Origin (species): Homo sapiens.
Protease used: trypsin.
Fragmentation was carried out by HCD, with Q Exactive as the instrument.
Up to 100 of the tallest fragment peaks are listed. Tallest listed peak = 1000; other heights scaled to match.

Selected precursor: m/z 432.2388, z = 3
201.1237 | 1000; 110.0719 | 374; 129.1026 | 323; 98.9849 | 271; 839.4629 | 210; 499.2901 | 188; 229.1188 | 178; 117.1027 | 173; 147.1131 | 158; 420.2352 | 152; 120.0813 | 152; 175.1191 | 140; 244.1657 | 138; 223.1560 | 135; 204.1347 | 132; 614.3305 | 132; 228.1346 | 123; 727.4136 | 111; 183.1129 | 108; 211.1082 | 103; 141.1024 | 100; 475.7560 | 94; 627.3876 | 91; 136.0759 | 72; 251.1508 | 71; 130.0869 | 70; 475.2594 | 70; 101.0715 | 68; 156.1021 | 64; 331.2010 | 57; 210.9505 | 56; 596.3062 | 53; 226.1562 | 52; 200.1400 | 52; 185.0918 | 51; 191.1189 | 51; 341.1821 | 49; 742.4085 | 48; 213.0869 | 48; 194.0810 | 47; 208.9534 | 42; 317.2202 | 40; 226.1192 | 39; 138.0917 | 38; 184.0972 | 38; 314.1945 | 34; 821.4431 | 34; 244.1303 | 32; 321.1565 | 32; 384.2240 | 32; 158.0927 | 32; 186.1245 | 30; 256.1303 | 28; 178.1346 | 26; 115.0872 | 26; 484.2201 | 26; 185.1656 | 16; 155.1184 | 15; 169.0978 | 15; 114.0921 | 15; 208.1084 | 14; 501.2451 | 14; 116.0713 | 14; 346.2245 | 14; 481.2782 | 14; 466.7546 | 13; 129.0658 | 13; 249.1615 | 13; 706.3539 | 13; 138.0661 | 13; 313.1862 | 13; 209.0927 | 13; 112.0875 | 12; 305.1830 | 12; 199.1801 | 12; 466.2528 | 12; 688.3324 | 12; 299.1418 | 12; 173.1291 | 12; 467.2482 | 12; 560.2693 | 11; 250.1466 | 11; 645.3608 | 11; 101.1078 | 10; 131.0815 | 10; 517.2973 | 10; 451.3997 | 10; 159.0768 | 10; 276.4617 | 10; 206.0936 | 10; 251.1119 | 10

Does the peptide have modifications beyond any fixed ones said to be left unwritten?
None to report.

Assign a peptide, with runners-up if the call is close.
DLVQPDKPASPK
Certainty: 99%

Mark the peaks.
Imm-Q 101.0715, Imm-K 101.1078, y(1)-H2O 129.1026, y(1)-NH3 130.0869, AS-CO internal 131.0815, PA-CO internal 141.1024, y(1) 147.1131, AS internal 159.0768, PA internal 169.0978, SP internal 185.0918, VQ-CO internal 200.1400, a(2) 201.1237, b(2)-H2O 211.1082, PD internal 213.0869, QP internal 226.1192, y(2)-H2O 226.1562, VQ internal 228.1346, b(2) 229.1188, DK internal 244.1303, y(2) 244.1657, y(5) 2+ 250.1466, PAS internal 256.1303, y(3)-H2O 313.1862, y(6) 2+ 314.1945, y(3) 331.2010, PDK internal 341.1821, y(4)-H2O 384.2240, y(8) 2+ 420.2352, y(9)-H2O 2+ 475.2594, y(9)-NH3 2+ 475.7560, y(5)-H2O 481.2782, y(5) 499.2901, PDKPAS internal 596.3062, y(6) 627.3876, y(7) 742.4085, y(8)-H2O 821.4431, y(8) 839.4629

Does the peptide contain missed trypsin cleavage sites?
It has none.

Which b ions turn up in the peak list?
b2.

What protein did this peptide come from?
Zinc finger CCCH domain-containing protein 14 (ZC3H14, Q6PJT7), residues 506 to 517.